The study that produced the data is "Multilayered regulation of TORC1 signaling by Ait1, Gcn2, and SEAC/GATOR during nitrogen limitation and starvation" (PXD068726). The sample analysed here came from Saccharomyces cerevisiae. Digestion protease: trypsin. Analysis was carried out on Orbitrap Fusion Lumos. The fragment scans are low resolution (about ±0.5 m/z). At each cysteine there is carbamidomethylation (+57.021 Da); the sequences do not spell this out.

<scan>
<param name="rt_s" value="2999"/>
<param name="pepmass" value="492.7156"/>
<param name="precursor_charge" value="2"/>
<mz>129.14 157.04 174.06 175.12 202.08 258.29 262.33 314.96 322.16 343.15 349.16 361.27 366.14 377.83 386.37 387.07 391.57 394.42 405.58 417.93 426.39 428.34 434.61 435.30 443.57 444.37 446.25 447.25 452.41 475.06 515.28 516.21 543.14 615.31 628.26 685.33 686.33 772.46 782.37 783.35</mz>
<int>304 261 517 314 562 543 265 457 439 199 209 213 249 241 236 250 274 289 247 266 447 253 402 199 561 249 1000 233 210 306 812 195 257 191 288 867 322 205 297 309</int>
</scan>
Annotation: 446.25 (y4+), 685.33 (y7-H3PO4+), 515.28 (y5-H3PO4+), 202.08 (b2+), 443.57 (p-H3PO4++), 258.29 (y5-H3PO4++), 174.06 (a2+), 686.33 (y7-H3PO4+ isotope), 783.35 (y7+), 628.26 (y6-H3PO4+), 157.04 (y1-H2O+), 447.25 (y4+ isotope), 349.16 (y3+), 772.46 (y8-H3PO4+), 343.15 (y7-H3PO4++), 516.21 (y5-H3PO4+ isotope)
Possible peptides:
* NSGIS(ph)PSSR	99%
PTMs: phosphorylation on S5; Calculated monoisotopic mass: 983.4073 Da; Precursor error: +9.4 ppm; Cleavages seen: 3 of 8; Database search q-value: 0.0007; From protein: AP-1 (YAP3, A6ZSP3); Location: 124-132; Protein's organism: Saccharomyces cerevisiae; Stretches of unproven order: N1-S2, G3-S5, S7-R9